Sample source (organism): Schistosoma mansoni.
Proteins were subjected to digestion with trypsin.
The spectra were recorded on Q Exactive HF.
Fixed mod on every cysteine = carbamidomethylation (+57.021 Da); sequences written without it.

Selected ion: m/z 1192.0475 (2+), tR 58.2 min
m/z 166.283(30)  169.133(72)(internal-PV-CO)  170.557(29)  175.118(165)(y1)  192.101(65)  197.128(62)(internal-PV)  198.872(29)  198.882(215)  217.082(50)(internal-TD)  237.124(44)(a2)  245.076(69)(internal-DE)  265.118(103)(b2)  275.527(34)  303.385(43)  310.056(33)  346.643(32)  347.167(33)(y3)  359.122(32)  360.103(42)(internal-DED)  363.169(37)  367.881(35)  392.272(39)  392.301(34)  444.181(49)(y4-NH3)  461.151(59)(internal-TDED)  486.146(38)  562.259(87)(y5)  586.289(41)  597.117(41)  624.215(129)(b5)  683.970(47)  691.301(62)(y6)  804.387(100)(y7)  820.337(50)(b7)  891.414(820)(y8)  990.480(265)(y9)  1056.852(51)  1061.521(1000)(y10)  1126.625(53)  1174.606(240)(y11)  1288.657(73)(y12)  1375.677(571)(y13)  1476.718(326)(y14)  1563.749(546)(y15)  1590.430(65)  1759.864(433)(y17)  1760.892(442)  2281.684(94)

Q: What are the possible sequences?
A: YTDEDPVSTSNIAVSLETNGDR
How sure: very high

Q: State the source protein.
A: Basement membrane-specific heparan sulfate proteoglycan core protein (A0A5K4F322), residues 4225 to 4246; it is shared, with other genes numbering 1.